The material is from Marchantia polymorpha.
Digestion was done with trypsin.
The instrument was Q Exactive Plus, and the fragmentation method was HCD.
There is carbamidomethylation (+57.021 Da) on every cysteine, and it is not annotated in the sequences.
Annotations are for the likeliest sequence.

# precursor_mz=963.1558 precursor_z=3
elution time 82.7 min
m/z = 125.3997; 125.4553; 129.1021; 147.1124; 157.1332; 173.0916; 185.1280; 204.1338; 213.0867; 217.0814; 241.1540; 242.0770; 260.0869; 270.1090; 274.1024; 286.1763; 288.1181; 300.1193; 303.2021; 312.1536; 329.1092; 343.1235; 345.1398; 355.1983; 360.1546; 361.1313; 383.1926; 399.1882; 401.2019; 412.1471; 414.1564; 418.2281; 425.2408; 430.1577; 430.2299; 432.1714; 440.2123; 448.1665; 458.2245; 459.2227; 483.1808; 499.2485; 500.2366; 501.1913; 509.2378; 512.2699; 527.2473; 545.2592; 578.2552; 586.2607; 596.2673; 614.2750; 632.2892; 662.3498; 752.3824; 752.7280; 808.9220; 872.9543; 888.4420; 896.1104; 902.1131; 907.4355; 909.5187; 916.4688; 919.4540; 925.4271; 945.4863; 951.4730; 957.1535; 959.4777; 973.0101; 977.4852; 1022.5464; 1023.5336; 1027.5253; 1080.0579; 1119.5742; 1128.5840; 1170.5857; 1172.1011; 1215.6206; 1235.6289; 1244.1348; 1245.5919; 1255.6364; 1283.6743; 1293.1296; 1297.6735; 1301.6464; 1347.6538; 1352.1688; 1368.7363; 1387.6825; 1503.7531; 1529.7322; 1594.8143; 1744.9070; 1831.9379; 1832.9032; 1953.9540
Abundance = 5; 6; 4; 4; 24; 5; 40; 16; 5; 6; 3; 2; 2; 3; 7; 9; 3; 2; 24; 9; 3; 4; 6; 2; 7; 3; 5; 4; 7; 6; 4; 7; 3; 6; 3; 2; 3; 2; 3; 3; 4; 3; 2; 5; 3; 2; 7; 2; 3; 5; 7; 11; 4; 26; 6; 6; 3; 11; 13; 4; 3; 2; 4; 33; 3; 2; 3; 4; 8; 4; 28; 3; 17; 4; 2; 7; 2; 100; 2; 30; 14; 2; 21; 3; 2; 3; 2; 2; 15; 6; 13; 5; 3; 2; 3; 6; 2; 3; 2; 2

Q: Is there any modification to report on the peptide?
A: No modifications to list.

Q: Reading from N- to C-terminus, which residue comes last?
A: Lysine [K].

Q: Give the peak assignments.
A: 147.1124 [y1+] | 204.1338 [y2+] | 303.2021 [y3+] | 418.2281 [y4+] | 662.3498 [y6+] | 888.4420 [y8+] | 959.4777 [y9+] | 1347.6538 [y12+] | 1503.7531 [y13+] | 752.3824 [y13++] | 808.9220 [y14++] | 1744.9070 [y16+] | 872.9543 [y16++] | 1831.9379 [y17+] | 916.4688 [y17++] | 973.0101 [y18++] | 1022.5464 [y19++] | 1080.0579 [y20++] | 1128.5840 [y21++] | 1172.1011 [y22++] | 1215.6206 [y23++] | 1244.1348 [y24++] | 1301.6464 [y25++] | 1352.1688 [y26++] | 1387.6825 [y27++] | 185.1280 [b2+] | 286.1763 [b3+] | 401.2019 [b4+] | 458.2245 [b5+] | 545.2592 [b6+] | 632.2892 [b7+] | 1293.1296 [b25++] | 129.1021 [y1-H2O+] | 1119.5742 [y21-H2O++] | 383.1926 [b4-H2O+] | 440.2123 [b5-H2O+] | 527.2473 [b6-H2O+] | 614.2750 [b7-H2O+] | 925.4271 [b10-H2O+] | 157.1332 [a2+] | 430.2299 [a5+] | 957.1535 [parent-H2O+++] | 173.0916 [int. AT] | 213.0867 [int. PD] | 217.0814 [int. TD] | 242.0770 [int. DGS-H2O] | 260.0869 [int. DGS] | 270.1090 [int. ATD-H2O] | 274.1024 [int. TDG] | 288.1181 [int. ATD] | 300.1193 [int. SPD] | 312.1536 [int. PDV] | 345.1398 [int. ATDG] | 360.1546 [int. PFD] | 399.1882 [int. SPDV] | 425.2408 [int. PDVI] | 459.2227 [int. PFDV] | 512.2699 [int. PDVIS]

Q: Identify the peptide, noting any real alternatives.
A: IATDGSSPDVISGAIRPQYAPEPFDVGK
Conf.: secure

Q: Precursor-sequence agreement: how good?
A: Since the calculated m/z is 963.1539, the error works out to +1.9 ppm.